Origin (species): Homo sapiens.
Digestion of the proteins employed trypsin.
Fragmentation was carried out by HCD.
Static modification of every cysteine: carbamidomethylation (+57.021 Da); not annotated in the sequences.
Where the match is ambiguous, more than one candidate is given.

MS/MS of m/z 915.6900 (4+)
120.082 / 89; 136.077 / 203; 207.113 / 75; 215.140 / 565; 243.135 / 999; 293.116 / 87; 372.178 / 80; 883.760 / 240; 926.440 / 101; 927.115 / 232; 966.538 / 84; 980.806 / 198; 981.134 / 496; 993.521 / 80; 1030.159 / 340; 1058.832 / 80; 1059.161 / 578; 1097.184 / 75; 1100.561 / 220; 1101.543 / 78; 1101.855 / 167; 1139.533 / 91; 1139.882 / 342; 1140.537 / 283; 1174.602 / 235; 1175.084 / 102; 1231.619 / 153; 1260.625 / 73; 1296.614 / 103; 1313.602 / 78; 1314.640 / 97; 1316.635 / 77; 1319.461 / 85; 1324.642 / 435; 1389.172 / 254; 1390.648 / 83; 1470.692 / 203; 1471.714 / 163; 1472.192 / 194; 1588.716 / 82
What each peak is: 120.082 imm F, 136.077 imm Y, 215.140 a2, 243.135 b2, 293.116 int YE, 372.178 int EIE, 926.440 y23^3, 980.806 y24^3, 981.134 y24^3 iso1, 1058.832 y26^3, 1059.161 y26^3 iso1, 1100.561 y18^2, 1101.855 y27^3, 1139.533 y28^3, 1231.619 y20^2, 1296.614 y10-NH3, 1313.602 y10, 1324.642 y22^2, 1389.172 y23^2, 1470.692 y24^2
Ranking:
- IEIESFYEGEDFSETLTRAKFEELNMDLFR as its M+1 isotope - good, 90%
Modifications: none
Formula: C164H244N38O55S
Calculated monoisotopic mass: 3657.7185 Da
Cleavages seen: 9 of 29
Organism: Homo sapiens
Order not fixed by the main ion series: I1-E2, S5-F6, G9-E10, D11-F12, S13-K20, F21-R30